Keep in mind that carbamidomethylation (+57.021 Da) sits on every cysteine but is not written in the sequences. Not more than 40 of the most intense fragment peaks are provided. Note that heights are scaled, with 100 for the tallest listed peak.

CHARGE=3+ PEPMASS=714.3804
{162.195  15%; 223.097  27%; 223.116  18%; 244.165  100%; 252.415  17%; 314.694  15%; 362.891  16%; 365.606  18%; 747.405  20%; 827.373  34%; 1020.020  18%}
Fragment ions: {"244.17": "y2", "747.41": "y7", "827.37": "b6"}
Leading candidate: RYTYENILDIIAIGFDPK
Reliability: weak, 60%
Alternative assignments: anything else (weak, 40%)

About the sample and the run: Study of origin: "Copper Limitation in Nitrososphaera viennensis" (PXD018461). Origin (species): Nitrososphaera viennensis EN76. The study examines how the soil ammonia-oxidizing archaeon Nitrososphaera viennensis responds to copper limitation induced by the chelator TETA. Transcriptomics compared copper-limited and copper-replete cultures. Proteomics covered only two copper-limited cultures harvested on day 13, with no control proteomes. Biomass filtered, bead-beating lysis, TRIzol protein extraction, methanol/acetone wash, in-solution Lys-C/trypsin digestion, desalting; 0.5 µg peptides on EASY-Spray C18, label-free DDA HCD on Q Exactive Plus. The sample: strain: EN76; material: cells; treatment: copper limitation (TETA chelator); time: 13 days; extract: TRIzol protein extract. Peptides were generated by digestion with trypsin. Run on Q Exactive Plus. Note that fragments of known charge are reported as if singly charged.